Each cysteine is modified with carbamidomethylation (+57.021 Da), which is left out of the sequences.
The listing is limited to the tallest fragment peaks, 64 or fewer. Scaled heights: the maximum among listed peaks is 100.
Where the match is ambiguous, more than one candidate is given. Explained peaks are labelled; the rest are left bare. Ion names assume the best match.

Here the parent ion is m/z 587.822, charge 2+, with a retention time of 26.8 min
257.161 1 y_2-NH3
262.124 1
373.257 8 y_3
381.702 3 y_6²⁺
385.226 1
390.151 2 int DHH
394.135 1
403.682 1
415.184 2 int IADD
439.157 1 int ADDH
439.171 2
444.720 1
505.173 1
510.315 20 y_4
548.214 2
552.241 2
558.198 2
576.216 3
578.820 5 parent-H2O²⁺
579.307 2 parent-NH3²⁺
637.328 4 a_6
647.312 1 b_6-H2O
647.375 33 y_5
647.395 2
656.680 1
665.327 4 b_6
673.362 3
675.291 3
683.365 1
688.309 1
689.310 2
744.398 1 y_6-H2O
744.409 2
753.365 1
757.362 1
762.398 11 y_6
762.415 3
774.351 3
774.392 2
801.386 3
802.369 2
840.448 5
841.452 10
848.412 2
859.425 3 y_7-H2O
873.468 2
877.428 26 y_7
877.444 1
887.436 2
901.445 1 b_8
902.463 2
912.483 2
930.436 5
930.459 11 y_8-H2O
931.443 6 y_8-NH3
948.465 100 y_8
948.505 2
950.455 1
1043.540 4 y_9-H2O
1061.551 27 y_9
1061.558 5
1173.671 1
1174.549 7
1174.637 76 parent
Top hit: LIADDHHVVR
Confidence in the match: 99%
Also possible: none
Mods: none
Chemical formula: C51H83N17O15
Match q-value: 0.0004
Neutral mass: 1173.629 Da
Specificity: one end was not made by the enzyme

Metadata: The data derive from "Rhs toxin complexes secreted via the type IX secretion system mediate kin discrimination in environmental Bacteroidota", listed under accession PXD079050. The analysed material came from Chryseobacterium nematophagum. Sample details: material: culture supernatant (secreted proteins); genotype: wild type; time: overnight culture; extract: TCA precipitation. Peptides were produced with trypsin as the protease. What were the spectra measured on? timsTOF HT.